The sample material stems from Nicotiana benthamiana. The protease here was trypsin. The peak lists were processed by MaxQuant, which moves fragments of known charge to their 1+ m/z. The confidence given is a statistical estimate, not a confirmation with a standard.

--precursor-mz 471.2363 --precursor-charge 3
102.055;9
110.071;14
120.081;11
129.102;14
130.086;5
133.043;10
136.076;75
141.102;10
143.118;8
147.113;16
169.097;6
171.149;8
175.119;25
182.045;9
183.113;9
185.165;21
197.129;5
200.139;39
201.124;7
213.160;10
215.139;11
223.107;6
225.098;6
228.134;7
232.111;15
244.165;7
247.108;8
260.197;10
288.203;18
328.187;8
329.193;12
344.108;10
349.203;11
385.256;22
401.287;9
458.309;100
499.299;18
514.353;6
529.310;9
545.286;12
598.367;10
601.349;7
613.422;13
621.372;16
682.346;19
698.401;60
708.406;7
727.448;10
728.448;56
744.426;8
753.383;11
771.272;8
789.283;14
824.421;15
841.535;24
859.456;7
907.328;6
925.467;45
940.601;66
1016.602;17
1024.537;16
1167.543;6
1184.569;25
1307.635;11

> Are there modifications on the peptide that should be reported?
Yes - carbamidomethylation on C3 and carbamidomethylation on C9.

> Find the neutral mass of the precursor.
(m/z − 1.00728) × 3 = 1410.687 Da.

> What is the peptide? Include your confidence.
#1 NLC[Carbamidomethyl]VTAAHC[Carbamidomethyl]PIR | 0.99

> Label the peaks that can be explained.
925.467 is y8 | 200.139 is a2 | 175.119 is y1 | 1184.569 is y10 | 385.256 is y3 | 682.346 is y5 | 288.203 is y2 | 1024.537 is y9 | 824.421 is y7 | 110.071 is H immonium | 545.286 is y4 | 753.383 is y6 | 133.043 is C(cam) immonium | 228.134 is b2 | 1167.543 is y10-NH3